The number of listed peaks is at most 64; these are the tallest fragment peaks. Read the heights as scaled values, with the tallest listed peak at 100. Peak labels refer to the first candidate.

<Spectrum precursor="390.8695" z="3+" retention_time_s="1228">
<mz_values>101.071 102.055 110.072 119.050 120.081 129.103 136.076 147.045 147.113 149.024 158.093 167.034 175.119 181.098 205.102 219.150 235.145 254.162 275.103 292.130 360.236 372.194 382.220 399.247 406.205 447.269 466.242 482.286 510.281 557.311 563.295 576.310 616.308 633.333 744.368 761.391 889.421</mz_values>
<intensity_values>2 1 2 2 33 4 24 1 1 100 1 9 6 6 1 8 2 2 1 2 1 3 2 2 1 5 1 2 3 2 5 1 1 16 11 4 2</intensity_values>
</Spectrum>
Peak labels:
  175.119 y1
  360.236 y3
  447.269 y4
  576.310 y5
  633.333 y6
  761.391 y7
  158.093 y1-NH3
  616.308 y6-NH3
  744.368 y7-NH3
  372.194 y7-H2O^2+
  219.150 a2
  292.130 internal YQ
  101.071 immonium Q
  102.055 immonium E
  120.081 immonium F
  136.076 immonium Y
Sequence: FVYQGESGKR
ID confidence: 99%
PTMs: none
Formula: C52H79N15O16
Calculated monoisotopic mass: 1169.5829 Da
Precursor error: +3.2 ppm
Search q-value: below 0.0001
From protein: AMP-activated protein kinase glycogen-binding domain-containing protein (HMPREF9195_00077, A0AA87NS89)
Residues: 163-172
Precursor neutral mass: 1169.587 Da

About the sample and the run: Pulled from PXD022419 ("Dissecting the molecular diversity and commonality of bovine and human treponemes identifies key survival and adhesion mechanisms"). Sample conditions: material: cell pellet. Digestion protease: trypsin. Source instrument: Q Exactive.